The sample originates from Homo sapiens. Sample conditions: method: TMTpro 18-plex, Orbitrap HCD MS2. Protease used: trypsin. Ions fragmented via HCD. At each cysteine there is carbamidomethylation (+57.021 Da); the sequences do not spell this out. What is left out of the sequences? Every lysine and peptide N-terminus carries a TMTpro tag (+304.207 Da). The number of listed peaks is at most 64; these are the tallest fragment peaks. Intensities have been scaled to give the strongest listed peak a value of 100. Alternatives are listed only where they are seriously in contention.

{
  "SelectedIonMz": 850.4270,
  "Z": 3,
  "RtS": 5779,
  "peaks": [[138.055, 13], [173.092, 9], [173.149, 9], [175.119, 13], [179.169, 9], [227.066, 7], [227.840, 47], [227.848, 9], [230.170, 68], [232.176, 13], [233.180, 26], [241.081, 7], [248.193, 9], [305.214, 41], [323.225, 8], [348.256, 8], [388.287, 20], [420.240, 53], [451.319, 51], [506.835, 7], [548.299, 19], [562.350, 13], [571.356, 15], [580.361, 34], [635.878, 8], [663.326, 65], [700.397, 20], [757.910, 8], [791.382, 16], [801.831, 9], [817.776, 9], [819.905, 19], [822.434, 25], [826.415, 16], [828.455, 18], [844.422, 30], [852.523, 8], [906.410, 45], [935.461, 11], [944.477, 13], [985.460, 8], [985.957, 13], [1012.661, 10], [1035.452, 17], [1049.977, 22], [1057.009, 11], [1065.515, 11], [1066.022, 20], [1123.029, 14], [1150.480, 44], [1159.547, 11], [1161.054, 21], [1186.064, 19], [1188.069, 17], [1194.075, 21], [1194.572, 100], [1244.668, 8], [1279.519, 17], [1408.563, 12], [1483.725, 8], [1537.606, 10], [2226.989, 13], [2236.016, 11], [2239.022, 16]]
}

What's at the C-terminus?
Lysine, written K.

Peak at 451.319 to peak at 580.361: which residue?
For a gap of 129.042, the match is glutamate (E), with residue mass 129.043.

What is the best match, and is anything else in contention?
DQDQDEDEEEKEK
Reliability: 99%

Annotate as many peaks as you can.
305.214 = intact tag, 420.240 = b_1, 451.319 = y_1, 506.835 = y_3 2+, 548.299 = b_2, 562.350 = y_2-H2O, 571.356 = y_4 2+, 580.361 = y_2, 635.878 = y_5 2+, 663.326 = b_3, 700.397 = y_6 2+, 757.910 = y_7 2+, 791.382 = b_4, 822.434 = y_8 2+, 844.422 = prec-H2O 3+, 906.410 = b_5, 935.461 = y_10-NH3 2+, 985.460 = b_11 2+, 985.957 = b_11 2+ isotope, 1012.661 = y_3, 1035.452 = b_6, 1049.977 = b_12 2+, 1057.009 = y_12-NH3 2+, 1065.515 = y_12 2+, 1066.022 = y_12 2+ isotope, 1150.480 = b_7, 1279.519 = b_8, 1408.563 = b_9, 1537.606 = b_10

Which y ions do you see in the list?
y1, y2, y3, y4, y5, y6, y7, y8 and y12.